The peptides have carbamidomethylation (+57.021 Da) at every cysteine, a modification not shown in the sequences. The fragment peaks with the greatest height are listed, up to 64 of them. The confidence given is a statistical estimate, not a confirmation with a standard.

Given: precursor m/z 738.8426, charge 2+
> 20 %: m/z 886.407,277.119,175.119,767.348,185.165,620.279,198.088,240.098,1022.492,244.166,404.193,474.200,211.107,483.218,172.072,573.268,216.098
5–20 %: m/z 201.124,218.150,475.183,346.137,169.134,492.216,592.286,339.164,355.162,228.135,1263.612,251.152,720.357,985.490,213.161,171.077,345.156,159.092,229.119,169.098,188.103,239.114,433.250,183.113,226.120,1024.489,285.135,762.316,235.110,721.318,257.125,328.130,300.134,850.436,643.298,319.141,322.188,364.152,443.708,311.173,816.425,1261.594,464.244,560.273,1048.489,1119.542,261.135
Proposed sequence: QSFEVPEQQHFT
Match probability: 75%
Precursor neutral mass: 1475.671 Da
Fragment assignments:
ion	m/z
y7	886.407
int. PEQQHF	767.348
int. PEQQH	620.279
b2-H2O	198.088
y3	404.193
b4-H2O	474.200
int. PEQQ	483.218
b5-H2O	573.268
b2	216.098
b4-NH3	475.183
b3-NH3	346.137
b4	492.216
int. PEQ	355.162
y8	985.490
b3-H2O	345.156
a2	188.103
int. SFE	364.152
y7++	443.708
y10	1261.594

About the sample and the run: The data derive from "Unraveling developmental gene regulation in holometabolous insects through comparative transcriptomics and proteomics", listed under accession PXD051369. Species of origin: Bombyx mori. Sample details: material: whole animal; time: egg, freshly laid (white); stage: egg. For digestion, trypsin was used. Fragmentation was carried out by HCD, with Orbitrap Exploris 480 as the instrument.